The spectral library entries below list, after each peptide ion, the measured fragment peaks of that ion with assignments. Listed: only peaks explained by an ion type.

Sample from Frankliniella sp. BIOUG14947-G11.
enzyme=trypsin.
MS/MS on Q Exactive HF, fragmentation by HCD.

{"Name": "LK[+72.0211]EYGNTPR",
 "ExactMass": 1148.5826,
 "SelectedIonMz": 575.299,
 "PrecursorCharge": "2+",
 "peakList": [[136.075, 6, "imm Y"], [272.171, 10, "y2"], [297.180, 6, "b2-17"], [314.207, 33, "b2"], [443.249, 8, "b3"], [493.224, 5, "int K[+72.0211]EY"], [510.241, 3, "y8-17(2+)"], [518.756, 13, "y8(2+)"], [544.283, 21, "y5"], [707.344, 51, "y6"], [818.376, 8, "y7-18"], [836.388, 100, "y7"], [1036.498, 14, "y8"]]}
Assignment confidence: 0.90

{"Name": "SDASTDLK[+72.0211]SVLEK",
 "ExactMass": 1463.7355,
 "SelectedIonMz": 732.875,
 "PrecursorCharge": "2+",
 "peakList": [[129.102, 100, "y1-18"], [130.086, 18, "y1-17"], [147.113, 53, "y1"], [175.071, 24, "a2"], [203.066, 58, "b2"], [389.238, 22, "y3"], [575.337, 28, "y5"], [775.456, 33, "y6"], [1003.569, 33, "y8"], [1104.604, 43, "y9"], [1191.640, 40, "y10"]]}
Assignment confidence: 0.90